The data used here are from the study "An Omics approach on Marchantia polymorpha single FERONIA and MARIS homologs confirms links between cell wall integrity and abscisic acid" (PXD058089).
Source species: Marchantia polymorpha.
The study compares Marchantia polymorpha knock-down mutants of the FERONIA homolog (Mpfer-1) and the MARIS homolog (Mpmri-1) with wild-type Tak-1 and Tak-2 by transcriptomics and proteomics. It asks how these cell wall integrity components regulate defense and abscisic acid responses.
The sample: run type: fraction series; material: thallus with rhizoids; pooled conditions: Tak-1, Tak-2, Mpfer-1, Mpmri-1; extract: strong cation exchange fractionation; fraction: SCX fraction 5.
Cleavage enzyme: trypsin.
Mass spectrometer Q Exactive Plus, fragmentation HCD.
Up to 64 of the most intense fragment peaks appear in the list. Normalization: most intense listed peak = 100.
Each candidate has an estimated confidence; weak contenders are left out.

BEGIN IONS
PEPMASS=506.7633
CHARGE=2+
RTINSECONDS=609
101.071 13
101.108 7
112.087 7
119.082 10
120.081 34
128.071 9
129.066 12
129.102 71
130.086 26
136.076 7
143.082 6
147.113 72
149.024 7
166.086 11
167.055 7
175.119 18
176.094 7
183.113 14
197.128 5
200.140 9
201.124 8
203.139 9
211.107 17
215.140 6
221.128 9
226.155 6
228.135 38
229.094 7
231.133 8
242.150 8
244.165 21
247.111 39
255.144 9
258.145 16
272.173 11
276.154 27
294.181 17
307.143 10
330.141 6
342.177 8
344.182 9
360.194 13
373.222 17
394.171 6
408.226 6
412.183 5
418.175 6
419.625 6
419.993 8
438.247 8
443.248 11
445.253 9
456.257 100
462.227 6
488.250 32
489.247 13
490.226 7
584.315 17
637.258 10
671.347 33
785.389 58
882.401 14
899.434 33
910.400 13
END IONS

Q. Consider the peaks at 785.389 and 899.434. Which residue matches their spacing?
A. The peaks are 114.045 apart, matching asparagine (N) with residue mass 114.043.

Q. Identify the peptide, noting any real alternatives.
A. INNSQPSPR (confidence 99%)

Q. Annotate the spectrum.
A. immonium Q (101.07) | immonium R-NH3 (112.09) | y1+ (175.12) | a2+ (200.14) | b2-NH3+ (211.11) | b2+ (228.14) | y2-NH3+ (255.14) | y2+ (272.17) | NSQ internal (330.14) | b3+ (342.18) | b4-NH3+ (412.18) | y4-H2O+ (438.25) | y4+ (456.26) | y5+ (584.32) | y6+ (671.35) | y7+ (785.39) | y8-NH3+ (882.40) | y8+ (899.43)